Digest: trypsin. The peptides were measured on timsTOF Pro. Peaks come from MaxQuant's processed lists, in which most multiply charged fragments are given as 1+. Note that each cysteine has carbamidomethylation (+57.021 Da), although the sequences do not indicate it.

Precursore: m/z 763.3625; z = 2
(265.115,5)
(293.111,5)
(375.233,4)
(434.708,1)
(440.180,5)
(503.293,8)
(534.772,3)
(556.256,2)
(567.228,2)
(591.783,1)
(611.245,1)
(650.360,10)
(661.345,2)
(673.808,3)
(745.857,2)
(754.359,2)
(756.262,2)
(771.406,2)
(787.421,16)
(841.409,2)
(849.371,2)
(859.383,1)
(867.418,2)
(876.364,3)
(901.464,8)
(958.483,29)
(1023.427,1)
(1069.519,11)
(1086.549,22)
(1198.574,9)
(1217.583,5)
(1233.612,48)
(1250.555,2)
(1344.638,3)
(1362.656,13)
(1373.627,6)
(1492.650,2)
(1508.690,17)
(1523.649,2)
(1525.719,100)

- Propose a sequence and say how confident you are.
  1) YEFQGNHFQVTR [99%]

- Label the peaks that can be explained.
  1525.72 is prec; 1233.61 is y10; 958.48 is y8; 1086.55 is y9; 787.42 is y6; 1362.66 is y11; 1069.52 is y9-NH3; 650.36 is y5; 901.46 is y7; 503.29 is y4; 293.11 is b2; 440.18 is b3; 265.12 is a2; 375.23 is y3; 1344.64 is y11-H2O; 534.77 is y9-H2O++; 876.36 is b7; 1250.56 is b10; 754.36 is prec-H2O++; 1023.43 is b8

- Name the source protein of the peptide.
  Dipeptidyl peptidase 3 (Dpp3, Q99KK7), residues 237 to 248 (not unique: other genes encoding it, 1).

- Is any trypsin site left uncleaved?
  None.